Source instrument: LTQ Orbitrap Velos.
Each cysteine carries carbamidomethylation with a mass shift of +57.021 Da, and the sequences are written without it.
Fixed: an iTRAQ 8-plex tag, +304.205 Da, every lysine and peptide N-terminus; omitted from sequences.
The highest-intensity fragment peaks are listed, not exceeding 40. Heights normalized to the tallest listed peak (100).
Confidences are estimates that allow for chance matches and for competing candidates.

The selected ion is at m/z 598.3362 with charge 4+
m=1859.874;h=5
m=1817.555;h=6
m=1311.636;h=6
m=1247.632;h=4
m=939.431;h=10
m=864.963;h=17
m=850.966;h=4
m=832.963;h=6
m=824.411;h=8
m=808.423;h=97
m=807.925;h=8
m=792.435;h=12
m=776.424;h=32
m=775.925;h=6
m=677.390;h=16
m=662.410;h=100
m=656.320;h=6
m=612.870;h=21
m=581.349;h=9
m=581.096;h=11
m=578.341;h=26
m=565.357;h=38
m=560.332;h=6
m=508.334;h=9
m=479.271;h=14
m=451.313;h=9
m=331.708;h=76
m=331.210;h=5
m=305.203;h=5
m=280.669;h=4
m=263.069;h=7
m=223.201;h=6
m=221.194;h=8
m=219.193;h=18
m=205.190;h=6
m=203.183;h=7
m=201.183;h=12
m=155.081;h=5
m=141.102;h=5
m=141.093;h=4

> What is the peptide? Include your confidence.
SSVVDKEM(ox)DIPGGK
ID confidence: almost certain

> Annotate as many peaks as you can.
{"int(PG)": 155.081, "int(M(ox)D)": 263.069, "y4^2": 331.708, "y1": 451.313, "b2": 479.271, "y2": 508.334, "b3-H2O": 560.332, "y3": 565.357, "b3": 578.341, "b6^2": 612.870, "y4": 662.410, "b5": 792.435, "b9^2": 808.423, "int(DKEM(ox))": 824.411, "b10^2": 864.963}

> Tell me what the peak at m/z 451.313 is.
The ion observed at m/z 451.313 is y1. It represents the last residue (K), charge 1+.

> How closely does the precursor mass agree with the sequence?
The theoretical value, m/z 598.3395, yields a relative error of -5.6 ppm.

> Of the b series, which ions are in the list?
b2, b3, b5, b6, b9 and b10.

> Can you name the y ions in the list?
y1, y2, y3 and y4.